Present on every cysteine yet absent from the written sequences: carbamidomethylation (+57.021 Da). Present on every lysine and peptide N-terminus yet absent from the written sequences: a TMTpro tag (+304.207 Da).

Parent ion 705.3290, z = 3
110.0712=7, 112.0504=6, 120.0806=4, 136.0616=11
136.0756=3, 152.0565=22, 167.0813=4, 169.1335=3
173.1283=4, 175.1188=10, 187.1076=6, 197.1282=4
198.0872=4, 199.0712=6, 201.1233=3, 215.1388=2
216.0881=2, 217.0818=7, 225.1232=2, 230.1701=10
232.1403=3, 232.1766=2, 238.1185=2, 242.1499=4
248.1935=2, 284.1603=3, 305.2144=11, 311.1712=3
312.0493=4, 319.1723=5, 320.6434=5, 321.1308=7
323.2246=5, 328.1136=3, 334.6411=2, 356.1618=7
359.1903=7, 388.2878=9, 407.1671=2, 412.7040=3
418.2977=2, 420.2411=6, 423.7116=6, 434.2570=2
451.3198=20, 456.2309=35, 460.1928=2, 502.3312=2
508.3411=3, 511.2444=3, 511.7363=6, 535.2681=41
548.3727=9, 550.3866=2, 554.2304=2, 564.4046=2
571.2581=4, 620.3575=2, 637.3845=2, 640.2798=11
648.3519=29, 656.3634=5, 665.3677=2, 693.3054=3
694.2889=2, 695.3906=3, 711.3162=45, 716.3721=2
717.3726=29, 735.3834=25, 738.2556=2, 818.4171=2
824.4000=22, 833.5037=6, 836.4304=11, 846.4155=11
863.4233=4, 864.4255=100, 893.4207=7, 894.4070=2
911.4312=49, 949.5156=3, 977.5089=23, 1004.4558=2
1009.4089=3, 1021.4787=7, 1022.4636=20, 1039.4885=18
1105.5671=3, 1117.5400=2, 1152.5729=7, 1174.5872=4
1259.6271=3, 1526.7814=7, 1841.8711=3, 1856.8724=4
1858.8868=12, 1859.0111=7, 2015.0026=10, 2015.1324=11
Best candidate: DDISEIQSLAS(+79.97)DHSGR (prob. 99%)
Modifications: phosphorylation on S11
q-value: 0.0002
Order not fixed by the main ion series: S8-A10
Identified fragments:
864.4255: b5
911.4312: y9-H3PO4
711.3162: y7-H3PO4
535.2681: b2
456.2309: y4
717.3726: b4-H2O
648.3519: b3
735.3834: b4
977.5089: b6
824.4000: y8-H3PO4
1039.4885: y10-H3PO4
305.2144: intact tag
836.4304: a5
640.2798: y6-H3PO4
846.4155: b5-H2O
175.1188: y1
356.1618: y7-H3PO4++
1152.5729: y11-H3PO4
110.0712: immonium H
217.0818: int SE
199.0712: int SE-H2O
420.2411: b1
319.1723: y3
320.6434: y6-H3PO4++
1174.5872: b8-H2O
173.1283: int IS-CO
571.2581: y5
242.1499: int IQ
1105.5671: b7
232.1403: y2
949.5156: a6
412.7040: y8-H3PO4++
201.1233: int IS
1841.8711: b15-H3PO4
1009.4089: y9
620.3575: a3
738.2556: y6
554.2304: y5-NH3

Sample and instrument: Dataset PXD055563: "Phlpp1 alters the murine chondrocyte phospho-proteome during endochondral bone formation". The sample was obtained from Mus musculus. Conditions of this sample: material: chondrocytes; extract: phosphopeptide enriched (Fe-NTA); fraction: 06. The sample was digested using trypsin. Spectrometer: Orbitrap Fusion Lumos.